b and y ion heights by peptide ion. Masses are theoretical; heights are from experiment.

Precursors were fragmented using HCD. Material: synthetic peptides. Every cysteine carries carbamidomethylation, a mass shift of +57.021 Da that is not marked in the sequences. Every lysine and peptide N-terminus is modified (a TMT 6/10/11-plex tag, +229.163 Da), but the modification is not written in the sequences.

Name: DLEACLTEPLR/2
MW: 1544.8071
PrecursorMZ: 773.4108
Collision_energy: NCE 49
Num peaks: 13
175.119 829 y1
288.203 40 y2
345.197 999 b1
385.256 370 y3
458.281 240 b2
514.298 20 y4
587.324 529 b3
615.346 10 y5
658.361 240 b4
818.392 120 b5
931.476 10 b6
959.498 20 y8
1201.625 10 y10

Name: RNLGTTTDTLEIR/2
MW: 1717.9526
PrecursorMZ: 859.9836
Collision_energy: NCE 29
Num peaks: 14
175.119 799 y1
288.203 999 y2
386.271 200 b1
544.799 300 b8^2
595.322 100 b9^2
631.377 899 y5
651.864 100 b10^2
716.386 400 b11^2
772.928 100 b12^2
1088.590 699 b8
1106.569 100 y10
1333.696 200 y12
1431.764 500 b11
1544.848 300 b12

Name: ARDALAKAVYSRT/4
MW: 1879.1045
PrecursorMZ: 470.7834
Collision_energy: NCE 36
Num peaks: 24
120.066 72 y1
229.158 232 b2^2
286.671 999 b3^2
301.207 72 b1
322.190 87 b4^2
363.199 72 y3
378.732 58 b5^2
395.589 87 b7^3
414.250 58 b6^2
419.268 376 b8^3
452.291 594 b9^3
506.645 319 b10^3
526.262 319 y4
527.316 333 y7^2
535.656 449 b11^3
562.835 739 y8^2
619.377 246 y9^2
625.330 203 y5
628.398 87 b8^2
654.896 449 y10^2
677.932 43 b9^2
696.367 232 y6
712.409 87 y11^2
827.494 29 b6

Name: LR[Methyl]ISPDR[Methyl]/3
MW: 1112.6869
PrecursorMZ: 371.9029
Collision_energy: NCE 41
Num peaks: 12
189.135 999 y1
201.111 60 y3^2
257.189 100 b2^2
304.162 100 y2
313.731 20 b3^2
343.254 370 b1
357.247 60 b4^2
386.227 30 y6^2
401.214 300 y3
463.287 30 b6^2
488.246 310 y4
601.330 180 y5

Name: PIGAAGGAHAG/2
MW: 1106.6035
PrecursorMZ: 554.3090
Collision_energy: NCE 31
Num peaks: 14
284.135 200 y3
355.172 20 y4
440.307 30 b2
469.215 20 y6
481.274 999 b9^2
497.328 10 b3
516.793 380 b10^2
540.253 10 y7
568.366 40 b4
639.403 40 b5
668.311 20 y9
696.424 20 b6
753.446 140 b7
824.483 589 b8

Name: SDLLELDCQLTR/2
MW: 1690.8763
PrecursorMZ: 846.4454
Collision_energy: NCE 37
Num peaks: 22
175.119 360 y1
276.167 80 y2
317.202 160 b1
389.251 60 y3
432.229 999 b2
453.229 10 y7^2
517.309 140 y4
545.313 440 b3
658.397 410 b4
677.340 979 y5
787.440 639 b5
792.367 110 y6
900.524 170 b6
905.451 240 y7
1015.551 480 b7
1034.494 180 y8
1147.578 180 y9
1175.582 80 b8
1260.662 310 y10
1303.640 80 b9
1375.689 80 y11
1416.724 20 b10